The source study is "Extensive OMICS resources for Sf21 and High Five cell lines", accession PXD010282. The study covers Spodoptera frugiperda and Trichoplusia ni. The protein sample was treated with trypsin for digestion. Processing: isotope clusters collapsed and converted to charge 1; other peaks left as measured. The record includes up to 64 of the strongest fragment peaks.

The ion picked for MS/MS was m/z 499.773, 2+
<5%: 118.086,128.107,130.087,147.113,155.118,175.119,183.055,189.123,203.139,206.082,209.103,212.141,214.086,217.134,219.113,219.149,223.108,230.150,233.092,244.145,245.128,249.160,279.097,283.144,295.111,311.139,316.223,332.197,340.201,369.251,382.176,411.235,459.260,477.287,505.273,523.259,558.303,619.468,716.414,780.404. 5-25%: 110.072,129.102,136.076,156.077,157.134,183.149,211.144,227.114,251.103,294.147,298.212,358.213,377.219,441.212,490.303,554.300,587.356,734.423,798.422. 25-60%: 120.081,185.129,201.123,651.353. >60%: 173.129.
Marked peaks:
* 147.113 = y(1) +K
* 294.147 = y(2) +M[Oxidation]
* 441.212 = y(3) +F
* 554.300 = y(4) +L
* 651.353 = y(5) +P
* 798.422 = y(6) +F
* 201.123 = b(2) +TV
* 129.102 = y(1)-H2O
* 130.087 = y(1)-NH3
* 230.150 = y(2)-CH4SO
* 377.219 = y(3)-CH4SO
* 490.303 = y(4)-CH4SO
* 587.356 = y(5)-CH4SO
* 734.423 = y(6)-CH4SO
* 173.129 = a(2)
* 183.149 = int. PL-CO
* 211.144 = int. PL
* 217.134 = int. FP-CO
* 245.128 = int. FP
* 295.111 = int. FM[Oxidation]
* 358.213 = int. FPL
* 120.081 = immonium F
Match: TVFPLFM[Oxidation]K
Estimated confidence: 99%
Other contenders: none
Mods: oxidation on M7
Molecular formula: C49H75N9O11S
Calculated mass: 997.5307 Da
Cleavages seen: 6 of 7
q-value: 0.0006
Residues the ladder does not order: T1-V2